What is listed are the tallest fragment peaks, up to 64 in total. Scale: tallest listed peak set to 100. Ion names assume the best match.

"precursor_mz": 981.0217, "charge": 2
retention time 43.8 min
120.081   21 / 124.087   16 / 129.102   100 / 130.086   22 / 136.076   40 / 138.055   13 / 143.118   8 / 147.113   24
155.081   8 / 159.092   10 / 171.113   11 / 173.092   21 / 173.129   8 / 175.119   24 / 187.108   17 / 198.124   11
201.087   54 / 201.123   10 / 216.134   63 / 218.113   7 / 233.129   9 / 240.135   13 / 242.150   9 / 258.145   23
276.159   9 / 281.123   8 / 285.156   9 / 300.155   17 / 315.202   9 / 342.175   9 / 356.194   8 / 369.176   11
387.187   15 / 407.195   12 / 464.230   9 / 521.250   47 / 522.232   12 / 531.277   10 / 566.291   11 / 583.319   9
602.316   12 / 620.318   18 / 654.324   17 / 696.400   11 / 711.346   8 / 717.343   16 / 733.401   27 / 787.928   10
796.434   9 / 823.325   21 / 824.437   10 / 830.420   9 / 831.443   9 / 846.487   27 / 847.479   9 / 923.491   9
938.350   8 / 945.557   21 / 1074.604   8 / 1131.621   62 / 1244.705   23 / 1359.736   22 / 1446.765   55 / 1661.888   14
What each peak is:
y1 +R	175.119
y4 +GMT	464.230
y5 +G	521.250
y6 +V	620.318
y7 +L	733.401
y8 +I	846.487
y9 +V	945.557
y10 +E	1074.604
y11 +G	1131.621
y12 +I	1244.705
y13 +D	1359.736
y14 +S	1446.765
y15++ +K	787.928
y16 +S	1661.888
y16++	831.443
b2 +AE	201.087
b3 +V	300.155
b4 +S	387.187
b6 +KS	602.316
b7 +D	717.343
b8 +I	830.420
b4-H2O	369.176
a2	173.092
internal IG-CO	143.118
internal IG	171.113
internal VS	187.108
internal SK-H2O	198.124
internal SK	216.134
internal VSK	315.202
Best candidate: AEVSKSDIGEVILVGGMTR
Conf.: 99%
Chemical formula: C83H145N23O29S | Theoretical neutral mass: 1960.0299 Da | Share of listed intensity explained: 55% | Bonds covered: 15 of 18 | Protein: Stress-70 protein, mitochondrial (Hspa9, P38647) | Protein's organism: Mus musculus | Measured neutral mass: 1960.029 Da | Peptide ends: one end was not made by the enzyme

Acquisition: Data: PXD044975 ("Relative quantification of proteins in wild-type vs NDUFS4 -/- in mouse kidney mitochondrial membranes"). Derived from Mus musculus. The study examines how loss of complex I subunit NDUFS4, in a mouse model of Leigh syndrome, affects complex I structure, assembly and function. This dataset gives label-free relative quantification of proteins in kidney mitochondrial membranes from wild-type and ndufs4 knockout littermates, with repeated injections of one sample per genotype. Experimental condition: material: kidney mitochondrial membranes; genotype: wild type; health: healthy; time: age 4-5 weeks. The digesting enzyme was trypsin. Fragmentation by HCD; spectra measured on Q Exactive HF.